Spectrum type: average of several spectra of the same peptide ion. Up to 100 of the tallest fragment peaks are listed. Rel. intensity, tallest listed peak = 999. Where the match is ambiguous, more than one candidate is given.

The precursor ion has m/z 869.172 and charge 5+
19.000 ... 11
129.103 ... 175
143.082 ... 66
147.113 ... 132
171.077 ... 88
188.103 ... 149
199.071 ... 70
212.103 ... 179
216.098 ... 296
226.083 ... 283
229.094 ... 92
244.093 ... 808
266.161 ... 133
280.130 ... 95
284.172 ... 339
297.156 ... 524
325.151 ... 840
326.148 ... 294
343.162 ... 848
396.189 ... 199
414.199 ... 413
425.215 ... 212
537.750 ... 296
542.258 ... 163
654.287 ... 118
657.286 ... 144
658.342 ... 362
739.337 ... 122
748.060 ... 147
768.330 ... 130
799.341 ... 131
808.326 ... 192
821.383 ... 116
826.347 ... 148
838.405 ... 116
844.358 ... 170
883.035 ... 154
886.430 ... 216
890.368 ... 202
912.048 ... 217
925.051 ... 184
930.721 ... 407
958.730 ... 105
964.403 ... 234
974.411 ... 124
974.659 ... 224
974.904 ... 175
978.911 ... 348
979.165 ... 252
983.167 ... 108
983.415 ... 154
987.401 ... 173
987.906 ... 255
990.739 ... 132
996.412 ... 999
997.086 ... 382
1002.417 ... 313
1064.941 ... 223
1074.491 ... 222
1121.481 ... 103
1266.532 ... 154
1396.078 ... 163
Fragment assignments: y1 +K 147.113, y2 +H 284.172, y4 +EE 542.258, y5 +D 657.286, y7 +TK 886.430, y9 +GM 1074.491, y9++ 537.750, y16++ 890.368, y18++ +PD 996.412, y19++ +H 1064.941, y20++ +L 1121.481, y23+++ +GTM 844.358, y26+++ +GSD 930.721, y27+++ +T 964.403, y28+++ +N 1002.417, b2 +EN 244.093, b3 +V 343.162, b4 +A 414.199, b7 +PNN 739.337, b8 +V 838.405, y1-H2O 129.103, y2-H2O 266.161, y18-H2O++ 987.401, b2-H2O 226.083, b3-H2O 325.151, b4-H2O 396.189, b8-NH3 821.383, a2 216.098, int PN 212.103, int NN 229.094, int PNN 326.148, int PNNV 425.215, int PNNVDN 654.287, y18-H2O++ isotope 987.906
Shortlist:
  ENVAPNNVDNNGVNTGSDGTMLHPDGSSMNNDGMTKDEEHK (90%)
Molecular formula: C171H269N55O72S3 | Monoisotopic mass: 4340.8241 Da | Cleavages seen: 19 of 40 | Residues the ladder does not order: E1-N2, P5-N7, D9-V13, G16-D18, G19-M21, P24-D25, G26-D32, G33-M34, T35-K36

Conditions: This sample is of Escherichia coli origin. Fragmentation = HCD.